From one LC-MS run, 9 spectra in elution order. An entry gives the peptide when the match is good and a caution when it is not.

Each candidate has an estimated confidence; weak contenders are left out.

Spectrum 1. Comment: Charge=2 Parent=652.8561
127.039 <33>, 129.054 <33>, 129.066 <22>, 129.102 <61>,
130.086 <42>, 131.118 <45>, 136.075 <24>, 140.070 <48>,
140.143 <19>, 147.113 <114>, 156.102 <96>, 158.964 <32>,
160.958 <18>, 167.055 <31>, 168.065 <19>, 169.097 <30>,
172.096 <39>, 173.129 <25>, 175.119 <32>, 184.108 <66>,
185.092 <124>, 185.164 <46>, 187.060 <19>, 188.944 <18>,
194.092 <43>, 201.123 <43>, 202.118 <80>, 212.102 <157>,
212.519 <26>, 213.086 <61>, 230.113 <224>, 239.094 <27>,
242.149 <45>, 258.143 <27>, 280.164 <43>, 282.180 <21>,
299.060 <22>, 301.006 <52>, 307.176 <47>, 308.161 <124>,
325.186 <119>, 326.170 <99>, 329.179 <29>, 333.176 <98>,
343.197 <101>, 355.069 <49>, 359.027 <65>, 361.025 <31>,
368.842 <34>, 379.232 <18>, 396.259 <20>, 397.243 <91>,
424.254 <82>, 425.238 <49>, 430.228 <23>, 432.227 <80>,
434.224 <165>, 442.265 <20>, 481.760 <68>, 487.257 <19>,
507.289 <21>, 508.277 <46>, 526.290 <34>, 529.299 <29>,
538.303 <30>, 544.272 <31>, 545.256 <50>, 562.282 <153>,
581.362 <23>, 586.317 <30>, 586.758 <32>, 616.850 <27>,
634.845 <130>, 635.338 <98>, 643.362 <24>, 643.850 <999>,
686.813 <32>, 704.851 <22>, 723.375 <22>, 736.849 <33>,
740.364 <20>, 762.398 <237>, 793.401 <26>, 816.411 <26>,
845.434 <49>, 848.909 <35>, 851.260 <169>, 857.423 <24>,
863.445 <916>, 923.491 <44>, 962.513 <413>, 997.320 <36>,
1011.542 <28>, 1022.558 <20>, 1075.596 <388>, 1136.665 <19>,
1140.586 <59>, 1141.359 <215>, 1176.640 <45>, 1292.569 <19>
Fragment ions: 147.113 is y(1)+, 333.176 is y(3)+, 434.224 is y(4)+, 562.282 is y(5)+, 762.398 is y(6)+, 863.445 is y(7)+, 432.227 is y(7)++, 962.513 is y(8)+, 481.760 is y(8)++, 1075.596 is y(9)+, 538.303 is y(9)++, 1176.640 is y(10)+, 230.113 is b(2)+, 343.197 is b(3)+, 442.265 is b(4)+, 129.102 is y(1)-H2O+, 130.086 is y(1)-NH3+, 258.143 is y(2)-H2O+, 544.272 is y(5)-H2O+, 545.256 is y(5)-NH3+, 845.434 is y(7)-H2O+, 529.299 is y(9)-H2O++, 212.102 is b(2)-H2O+, 213.086 is b(2)-NH3+, 325.186 is b(3)-H2O+, 326.170 is b(3)-NH3+, 424.254 is b(4)-H2O+, 425.238 is b(4)-NH3+, 526.290 is b(5)-NH3+, 1011.542 is b(9)-H2O+, 1140.586 is b(10)-H2O+, 202.118 is a(2)+, 643.850 is precursor-H2O++, 173.129 is VT-CO internal, 201.123 is VT internal, 329.179 is K(lac)Q internal, 430.228 is TK(lac)Q internal
Candidate: QTLVTK(lac)QTGEK
Probability: 0.90
Also possible: none found
Molecular formula: C55H97N15O21; Share of listed intensity explained: 65%; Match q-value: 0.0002; Stretches of unproven order: G9-E10

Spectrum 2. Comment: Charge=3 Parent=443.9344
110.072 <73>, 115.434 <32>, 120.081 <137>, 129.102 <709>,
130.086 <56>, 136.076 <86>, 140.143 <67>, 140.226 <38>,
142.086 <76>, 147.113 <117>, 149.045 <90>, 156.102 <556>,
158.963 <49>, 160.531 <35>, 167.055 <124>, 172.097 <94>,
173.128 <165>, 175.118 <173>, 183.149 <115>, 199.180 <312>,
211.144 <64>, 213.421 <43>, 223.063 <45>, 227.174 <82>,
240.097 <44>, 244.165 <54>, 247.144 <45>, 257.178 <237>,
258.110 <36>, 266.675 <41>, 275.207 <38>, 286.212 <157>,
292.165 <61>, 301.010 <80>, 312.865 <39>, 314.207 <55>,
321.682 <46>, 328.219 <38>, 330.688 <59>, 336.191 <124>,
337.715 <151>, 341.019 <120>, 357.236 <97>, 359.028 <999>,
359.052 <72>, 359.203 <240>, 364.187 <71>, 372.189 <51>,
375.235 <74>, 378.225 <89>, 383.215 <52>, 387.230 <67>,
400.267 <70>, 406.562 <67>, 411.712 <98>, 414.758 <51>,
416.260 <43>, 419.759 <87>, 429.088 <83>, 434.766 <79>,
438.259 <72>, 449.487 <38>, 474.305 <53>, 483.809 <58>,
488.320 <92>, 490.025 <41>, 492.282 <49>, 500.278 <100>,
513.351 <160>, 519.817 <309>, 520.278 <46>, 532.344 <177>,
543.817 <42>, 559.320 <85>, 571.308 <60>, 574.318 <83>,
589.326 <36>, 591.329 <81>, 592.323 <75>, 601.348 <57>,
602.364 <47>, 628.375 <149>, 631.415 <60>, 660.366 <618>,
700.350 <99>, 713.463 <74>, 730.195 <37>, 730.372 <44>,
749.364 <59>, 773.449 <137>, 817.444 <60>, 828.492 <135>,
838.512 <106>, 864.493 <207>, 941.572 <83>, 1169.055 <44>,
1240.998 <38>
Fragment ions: 147.113 is y(1)+, 244.165 is y(2)+, 400.267 is y(3)+, 513.351 is y(4)+, 257.178 is y(4)++, 628.375 is y(5)+, 838.512 is y(7)+, 419.759 is y(7)++, 519.817 is y(8)++, 601.348 is y(9)++, 292.165 is b(2)+, 492.282 is b(3)+, 817.444 is b(6)+, 543.817 is b(8)++, 129.102 is y(1)-H2O+, 130.086 is y(1)-NH3+, 438.259 is precursor-NH3+++, 136.076 is Imm-Y
Candidate: KYK(lac)PLDLRPK
Probability: 0.80
Also possible: K(lac)YKPLDLRPK, 0.05

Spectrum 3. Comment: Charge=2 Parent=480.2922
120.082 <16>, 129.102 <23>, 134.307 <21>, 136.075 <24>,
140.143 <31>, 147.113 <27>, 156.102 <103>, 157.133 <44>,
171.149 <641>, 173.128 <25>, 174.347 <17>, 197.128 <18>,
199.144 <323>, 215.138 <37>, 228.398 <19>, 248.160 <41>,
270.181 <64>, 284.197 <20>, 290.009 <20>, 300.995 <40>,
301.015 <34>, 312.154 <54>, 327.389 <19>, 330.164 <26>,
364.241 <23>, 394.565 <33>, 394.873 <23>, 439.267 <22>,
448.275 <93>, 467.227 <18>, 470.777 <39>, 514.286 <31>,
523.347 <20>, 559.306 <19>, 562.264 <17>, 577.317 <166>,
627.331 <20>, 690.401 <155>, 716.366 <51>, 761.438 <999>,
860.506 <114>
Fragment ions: 147.113 is y(1)+, 248.160 is y(2)+, 448.275 is y(3)+, 577.317 is y(4)+, 690.401 is y(5)+, 761.438 is y(6)+, 860.506 is y(7)+, 199.144 is b(2)+, 270.181 is b(3)+, 129.102 is y(1)-H2O+, 559.306 is y(4)-H2O+, 171.149 is a(2)+, 284.197 is VAL internal, 312.154 is EK(lac)-H2O internal, 330.164 is EK(lac) internal, 514.286 is ALEK(lac) internal
Candidate: VVALEK(lac)TK
Probability: 0.90
Also possible: none found
Molecular formula: C43H78N10O14; Share of listed intensity explained: 79%; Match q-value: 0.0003; Stretches of unproven order: none

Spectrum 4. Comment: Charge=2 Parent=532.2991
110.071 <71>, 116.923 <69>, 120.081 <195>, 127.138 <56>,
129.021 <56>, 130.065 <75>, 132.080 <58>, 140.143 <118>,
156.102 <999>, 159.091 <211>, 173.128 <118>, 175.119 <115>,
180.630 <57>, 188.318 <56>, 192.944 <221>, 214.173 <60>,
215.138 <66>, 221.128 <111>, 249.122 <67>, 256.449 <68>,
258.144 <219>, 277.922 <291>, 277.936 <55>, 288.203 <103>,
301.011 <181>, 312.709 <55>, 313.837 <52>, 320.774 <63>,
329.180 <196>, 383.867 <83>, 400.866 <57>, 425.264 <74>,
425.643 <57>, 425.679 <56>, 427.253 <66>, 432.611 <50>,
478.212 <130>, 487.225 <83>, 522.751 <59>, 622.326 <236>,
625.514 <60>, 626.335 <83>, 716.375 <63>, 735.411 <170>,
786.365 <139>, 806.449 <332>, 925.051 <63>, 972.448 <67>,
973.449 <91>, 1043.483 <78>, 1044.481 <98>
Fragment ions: 175.119 is y(1)+, 288.203 is y(2)+, 735.411 is y(6)+, 806.449 is y(7)+, 258.144 is b(2)+, 329.180 is b(3)+, 173.128 is a(1)+, 120.081 is Imm-F
Candidate: K(lac)GAFSNVLR
Probability: 0.90
Also possible: none found
Molecular formula: C47H78N14O14; Share of listed intensity explained: 23%; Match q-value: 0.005; Stretches of unproven order: K1-G2, F4-V7

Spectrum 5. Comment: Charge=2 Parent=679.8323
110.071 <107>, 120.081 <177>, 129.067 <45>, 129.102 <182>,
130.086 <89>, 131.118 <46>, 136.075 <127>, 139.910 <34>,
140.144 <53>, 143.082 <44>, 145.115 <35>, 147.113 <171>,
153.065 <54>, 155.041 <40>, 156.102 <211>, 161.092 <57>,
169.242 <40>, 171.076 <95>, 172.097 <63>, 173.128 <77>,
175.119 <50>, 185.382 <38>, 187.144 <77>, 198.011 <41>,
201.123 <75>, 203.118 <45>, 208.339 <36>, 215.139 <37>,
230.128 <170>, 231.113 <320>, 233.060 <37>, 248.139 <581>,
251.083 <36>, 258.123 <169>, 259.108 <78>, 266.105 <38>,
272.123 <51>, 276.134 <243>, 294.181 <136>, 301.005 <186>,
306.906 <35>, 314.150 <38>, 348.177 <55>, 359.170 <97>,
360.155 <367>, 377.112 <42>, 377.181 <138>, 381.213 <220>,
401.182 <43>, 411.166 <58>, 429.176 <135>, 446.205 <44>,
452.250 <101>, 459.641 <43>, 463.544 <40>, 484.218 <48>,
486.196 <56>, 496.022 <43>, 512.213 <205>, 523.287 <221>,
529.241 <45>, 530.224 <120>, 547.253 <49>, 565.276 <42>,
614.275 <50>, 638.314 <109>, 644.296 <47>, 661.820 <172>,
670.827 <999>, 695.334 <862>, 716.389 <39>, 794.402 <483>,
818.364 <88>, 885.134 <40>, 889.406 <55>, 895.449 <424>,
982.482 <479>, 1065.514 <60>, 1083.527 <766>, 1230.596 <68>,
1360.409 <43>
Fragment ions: 147.113 is y(1)+, 294.181 is y(2)+, 381.213 is y(3)+, 452.250 is y(4)+, 982.482 is y(10)+, 1083.527 is y(11)+, 1230.596 is y(12)+, 276.134 is b(2)+, 377.181 is b(3)+, 129.102 is y(1)-H2O+, 130.086 is y(1)-NH3+, 1065.514 is y(11)-H2O+, 258.123 is b(2)-H2O+, 259.108 is b(2)-NH3+, 359.170 is b(3)-H2O+, 360.155 is b(3)-NH3+, 889.406 is b(9)-H2O+, 248.139 is a(2)+, 670.827 is precursor-H2O++, 173.128 is TV-CO internal, 201.123 is TV internal, 272.123 is VGD internal, 120.081 is Imm-F
Candidate: QFTATVGDSASFK
Probability: 0.99
Also possible: none found
Molecular formula: C60H91N15O21; Share of listed intensity explained: 48%; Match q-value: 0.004; Stretches of unproven order: A4-S9

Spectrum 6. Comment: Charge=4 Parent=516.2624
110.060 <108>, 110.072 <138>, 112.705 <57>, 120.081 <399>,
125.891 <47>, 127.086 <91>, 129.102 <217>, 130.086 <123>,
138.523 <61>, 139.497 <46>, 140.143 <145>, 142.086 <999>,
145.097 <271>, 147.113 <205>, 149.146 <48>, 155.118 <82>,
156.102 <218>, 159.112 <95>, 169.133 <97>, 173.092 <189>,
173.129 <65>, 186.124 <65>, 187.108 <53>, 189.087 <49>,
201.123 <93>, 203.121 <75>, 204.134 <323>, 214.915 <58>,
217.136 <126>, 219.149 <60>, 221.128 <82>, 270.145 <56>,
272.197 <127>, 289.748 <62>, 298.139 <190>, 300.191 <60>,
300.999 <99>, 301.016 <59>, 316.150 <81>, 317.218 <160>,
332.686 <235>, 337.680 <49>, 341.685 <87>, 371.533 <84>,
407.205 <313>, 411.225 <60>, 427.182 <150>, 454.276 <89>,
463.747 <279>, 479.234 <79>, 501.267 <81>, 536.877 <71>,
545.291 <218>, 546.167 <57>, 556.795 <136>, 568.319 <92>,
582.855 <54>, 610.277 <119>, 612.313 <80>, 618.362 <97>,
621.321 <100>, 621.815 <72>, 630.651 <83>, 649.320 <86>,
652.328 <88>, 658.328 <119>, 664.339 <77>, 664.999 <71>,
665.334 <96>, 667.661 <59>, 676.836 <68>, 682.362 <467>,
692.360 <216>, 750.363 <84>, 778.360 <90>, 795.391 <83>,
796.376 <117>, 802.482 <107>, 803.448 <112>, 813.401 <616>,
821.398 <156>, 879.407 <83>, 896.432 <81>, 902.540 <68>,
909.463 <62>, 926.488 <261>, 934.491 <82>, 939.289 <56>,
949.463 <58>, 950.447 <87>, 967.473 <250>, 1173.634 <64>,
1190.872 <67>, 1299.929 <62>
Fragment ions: 147.113 is y(1)+, 204.134 is y(2)+, 317.218 is y(3)+, 159.112 is y(3)++, 454.276 is y(4)+, 568.319 is y(5)+, 682.362 is y(6)+, 341.685 is y(6)++, 813.401 is y(7)+, 407.205 is y(7)++, 926.488 is y(8)+, 463.747 is y(8)++, 630.651 is y(15)+++, 664.339 is y(16)+++, 173.092 is b(2)+, 750.363 is b(6)+, 879.407 is b(7)+, 129.102 is y(1)-H2O+, 130.086 is y(1)-NH3+, 186.124 is y(2)-H2O+, 187.108 is y(2)-NH3+, 300.191 is y(3)-NH3+, 665.334 is y(6)-NH3+, 796.376 is y(7)-NH3+, 909.463 is y(8)-NH3+, 949.463 is b(16)-H2O++, 145.097 is a(2)+, 479.234 is NNHL internal, 110.072 is Imm-H, 120.081 is Imm-F
Candidate: ATDK(hib)TFEEKLMNNHLGK
Probability: 0.60
Also possible: ATDKTFEEK(hib)LMNNHLGK, 0.20; something unlisted, 0.20

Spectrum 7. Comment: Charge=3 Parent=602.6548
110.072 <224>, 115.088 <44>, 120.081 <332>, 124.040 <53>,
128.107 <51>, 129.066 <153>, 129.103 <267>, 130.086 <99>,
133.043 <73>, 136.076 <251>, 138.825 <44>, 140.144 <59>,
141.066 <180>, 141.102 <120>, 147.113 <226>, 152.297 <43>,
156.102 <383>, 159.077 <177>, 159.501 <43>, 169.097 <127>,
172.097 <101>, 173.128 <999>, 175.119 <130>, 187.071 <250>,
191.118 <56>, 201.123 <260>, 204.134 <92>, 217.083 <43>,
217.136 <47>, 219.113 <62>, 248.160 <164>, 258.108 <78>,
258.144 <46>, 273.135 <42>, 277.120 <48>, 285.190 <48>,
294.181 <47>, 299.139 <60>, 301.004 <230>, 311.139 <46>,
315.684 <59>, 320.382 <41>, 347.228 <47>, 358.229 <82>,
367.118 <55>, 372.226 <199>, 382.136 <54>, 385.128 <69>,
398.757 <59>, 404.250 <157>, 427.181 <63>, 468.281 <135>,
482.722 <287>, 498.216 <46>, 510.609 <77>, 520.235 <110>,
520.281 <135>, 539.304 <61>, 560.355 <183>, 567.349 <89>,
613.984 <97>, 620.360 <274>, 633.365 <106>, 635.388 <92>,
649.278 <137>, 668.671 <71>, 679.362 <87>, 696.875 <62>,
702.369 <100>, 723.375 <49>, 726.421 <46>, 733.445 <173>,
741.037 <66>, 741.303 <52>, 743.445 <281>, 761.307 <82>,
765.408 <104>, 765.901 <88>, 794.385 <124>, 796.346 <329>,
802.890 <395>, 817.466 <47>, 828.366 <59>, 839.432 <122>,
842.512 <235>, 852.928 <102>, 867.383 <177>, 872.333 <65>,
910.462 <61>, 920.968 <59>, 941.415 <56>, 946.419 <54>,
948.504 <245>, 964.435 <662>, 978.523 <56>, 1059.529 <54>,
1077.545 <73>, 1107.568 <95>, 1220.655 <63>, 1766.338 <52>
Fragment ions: 147.113 is y(1)+, 204.134 is y(2)+, 520.235 is y(5)+, 649.278 is y(6)+, 796.346 is y(7)+, 867.383 is y(8)+, 964.435 is y(9)+, 482.722 is y(9)++, 839.432 is y(15)++, 743.445 is b(6)+, 372.226 is b(6)++, 842.512 is b(7)+, 129.103 is y(1)-H2O+, 130.086 is y(1)-NH3+, 946.419 is y(9)-H2O+, 726.421 is b(6)-NH3+, 468.281 is PLGK(lac) internal, 567.349 is PLGK(lac)V internal, 120.081 is Imm-F
Candidate: KFPLGK(lac)VPAFESNDGK
Probability: 0.85
Also possible: something unlisted, 0.15
Molecular formula: C83H128N20O25; Share of listed intensity explained: 30%; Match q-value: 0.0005; Stretches of unproven order: F2-K6, S12-D14

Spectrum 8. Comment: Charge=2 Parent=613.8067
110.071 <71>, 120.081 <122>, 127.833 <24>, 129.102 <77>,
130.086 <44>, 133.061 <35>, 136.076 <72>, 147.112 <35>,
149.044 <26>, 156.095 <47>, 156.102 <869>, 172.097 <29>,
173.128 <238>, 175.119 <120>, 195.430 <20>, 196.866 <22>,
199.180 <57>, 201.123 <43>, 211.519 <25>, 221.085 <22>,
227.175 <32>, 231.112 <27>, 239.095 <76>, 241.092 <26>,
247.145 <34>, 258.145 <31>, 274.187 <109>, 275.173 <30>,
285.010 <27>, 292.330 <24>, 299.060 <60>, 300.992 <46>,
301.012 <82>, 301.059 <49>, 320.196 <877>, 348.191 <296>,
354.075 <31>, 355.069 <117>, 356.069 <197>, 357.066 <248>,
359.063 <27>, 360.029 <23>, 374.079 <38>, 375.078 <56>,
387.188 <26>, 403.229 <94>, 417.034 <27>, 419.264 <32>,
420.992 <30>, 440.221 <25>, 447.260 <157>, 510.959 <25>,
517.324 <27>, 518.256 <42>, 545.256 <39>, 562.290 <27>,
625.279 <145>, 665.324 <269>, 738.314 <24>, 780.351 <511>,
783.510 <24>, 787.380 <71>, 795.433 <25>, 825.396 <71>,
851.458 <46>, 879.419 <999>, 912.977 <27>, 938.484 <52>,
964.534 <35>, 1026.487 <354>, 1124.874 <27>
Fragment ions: 175.119 is y(1)+, 274.187 is y(2)+, 403.229 is y(3)+, 518.256 is y(4)+, 665.324 is y(5)+, 780.351 is y(6)+, 879.419 is y(7)+, 1026.487 is y(8)+, 348.191 is b(2)+, 447.260 is b(3)+, 562.290 is b(4)+, 545.256 is b(4)-NH3+, 173.128 is a(1)+, 320.196 is a(2)+, 419.264 is a(3)+, 247.145 is FV internal, 120.081 is Imm-F
Candidate: K(lac)FVDFDEVR
Probability: 0.90
Also possible: none found
Molecular formula: C56H83N13O18; Share of listed intensity explained: 55%; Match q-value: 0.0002; Stretches of unproven order: none

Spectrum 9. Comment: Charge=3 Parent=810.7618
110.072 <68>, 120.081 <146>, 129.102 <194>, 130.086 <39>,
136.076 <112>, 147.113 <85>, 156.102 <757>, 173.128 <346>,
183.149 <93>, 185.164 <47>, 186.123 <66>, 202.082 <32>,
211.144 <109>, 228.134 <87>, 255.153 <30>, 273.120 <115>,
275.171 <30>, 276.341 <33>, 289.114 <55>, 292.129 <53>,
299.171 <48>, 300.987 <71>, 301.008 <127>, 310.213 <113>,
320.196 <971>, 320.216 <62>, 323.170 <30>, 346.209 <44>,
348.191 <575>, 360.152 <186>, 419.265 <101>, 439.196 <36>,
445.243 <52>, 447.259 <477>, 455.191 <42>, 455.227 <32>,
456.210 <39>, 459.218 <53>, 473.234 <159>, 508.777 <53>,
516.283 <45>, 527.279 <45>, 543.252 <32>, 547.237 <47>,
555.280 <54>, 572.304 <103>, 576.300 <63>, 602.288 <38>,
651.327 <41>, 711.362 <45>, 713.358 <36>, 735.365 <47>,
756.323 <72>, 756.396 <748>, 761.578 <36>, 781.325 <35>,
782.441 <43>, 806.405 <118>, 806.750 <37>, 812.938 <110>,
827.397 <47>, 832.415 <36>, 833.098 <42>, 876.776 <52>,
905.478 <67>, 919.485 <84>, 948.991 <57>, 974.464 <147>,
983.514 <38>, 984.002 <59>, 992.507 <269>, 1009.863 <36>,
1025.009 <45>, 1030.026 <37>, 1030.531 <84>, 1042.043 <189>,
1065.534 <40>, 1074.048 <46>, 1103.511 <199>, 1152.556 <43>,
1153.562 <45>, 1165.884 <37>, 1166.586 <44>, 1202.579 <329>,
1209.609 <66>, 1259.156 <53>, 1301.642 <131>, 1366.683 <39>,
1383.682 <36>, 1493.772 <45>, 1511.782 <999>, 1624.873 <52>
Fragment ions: 147.113 is y(1)+, 275.171 is y(2)+, 346.209 is y(3)+, 576.300 is y(5)+, 713.358 is y(6)+, 827.397 is y(7)+, 974.464 is y(8)+, 1103.511 is y(9)+, 1202.579 is y(10)+, 1301.642 is y(11)+, 651.327 is y(11)++, 1511.782 is y(13)+, 756.396 is y(13)++, 1624.873 is y(14)+, 812.938 is y(14)++, 905.478 is y(16)++, 948.991 is y(17)++, 1042.043 is y(19)++, 348.191 is b(2)+, 447.259 is b(3)+, 735.365 is b(6)+, 806.405 is b(7)+, 919.485 is b(8)+, 508.777 is b(9)++, 992.507 is b(17)++, 129.102 is y(1)-H2O+, 130.086 is y(1)-NH3+, 543.252 is y(9)-H2O++, 1493.772 is y(13)-H2O+, 516.283 is b(4)-H2O+, 983.514 is b(17)-H2O++, 984.002 is b(17)-NH3++, 173.128 is a(1)+, 320.196 is a(2)+, 419.265 is a(3)+, 183.149 is LP-CO internal, 202.082 is SN internal, 211.144 is LP internal, 273.120 is SNA internal, 289.114 is SSN internal, 299.171 is NAL internal, 310.213 is PLV internal, 360.152 is SSNA internal, 439.196 is HETA internal, 110.072 is Imm-H, 120.081 is Imm-F
Candidate: K(lac)FVSSNALPLVVEFNHETAQK
Probability: 0.90
Also possible: none found
Molecular formula: C110H172N28O34; Share of listed intensity explained: 71%; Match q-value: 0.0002; Stretches of unproven order: K1-F2

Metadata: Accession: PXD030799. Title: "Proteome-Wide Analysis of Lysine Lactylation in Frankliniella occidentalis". In terms of species, the sample is from Frankliniella sp. BIOUG14947-G11. Survey of lysine lactylation across the proteome of the western flower thrips, a vector of plant viruses. Whole thrips proteins were digested and lactylated peptides were enriched with an anti-lactyllysine antibody; there are no experimental groups. Whole thrips ground in liquid nitrogen, urea lysis, TCA precipitation, trypsin digestion, anti-L-lactyllysine antibody immunoaffinity enrichment; nanoLC reversed-phase C18, 60 min gradient, Orbitrap data-dependent MS/MS (HCD). Sample conditions: material: whole insect; extract: anti-lactyllysine immunoaffinity enrichment. Digestion of the proteins employed trypsin. Instrument used: Q Exactive HF. Fragmentation used: HCD.